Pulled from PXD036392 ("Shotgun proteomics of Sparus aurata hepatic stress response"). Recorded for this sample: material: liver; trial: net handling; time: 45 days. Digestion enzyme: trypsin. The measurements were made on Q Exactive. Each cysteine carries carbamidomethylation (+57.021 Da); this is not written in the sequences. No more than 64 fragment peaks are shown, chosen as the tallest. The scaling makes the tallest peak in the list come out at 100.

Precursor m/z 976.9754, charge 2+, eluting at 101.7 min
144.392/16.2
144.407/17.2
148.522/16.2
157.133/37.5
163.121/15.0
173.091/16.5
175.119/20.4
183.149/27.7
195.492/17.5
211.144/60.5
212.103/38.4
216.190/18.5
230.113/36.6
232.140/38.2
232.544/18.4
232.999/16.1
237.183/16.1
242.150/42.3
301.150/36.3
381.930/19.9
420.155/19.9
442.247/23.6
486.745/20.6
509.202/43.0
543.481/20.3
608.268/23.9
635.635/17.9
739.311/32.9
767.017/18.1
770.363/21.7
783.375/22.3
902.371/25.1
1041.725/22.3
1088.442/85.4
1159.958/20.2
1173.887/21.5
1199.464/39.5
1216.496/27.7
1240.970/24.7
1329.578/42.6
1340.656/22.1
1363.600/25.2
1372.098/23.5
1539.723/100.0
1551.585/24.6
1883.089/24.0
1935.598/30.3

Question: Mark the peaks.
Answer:
509.202  y4
608.268  y5 +V
739.311  y6 +M
902.371  y7 +Y
1088.442  y9 +GE
1216.496  y10 +Q
1329.578  y11 +I
1539.723  y13 +PL
770.363  y13^2
242.150  b3 +AIG
1199.464  y10-17
157.133  a2
212.103  internal GAT-18
230.113  internal GAT

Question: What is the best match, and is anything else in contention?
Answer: AIGATPLIQGEYMVSCDK (prob. 99%)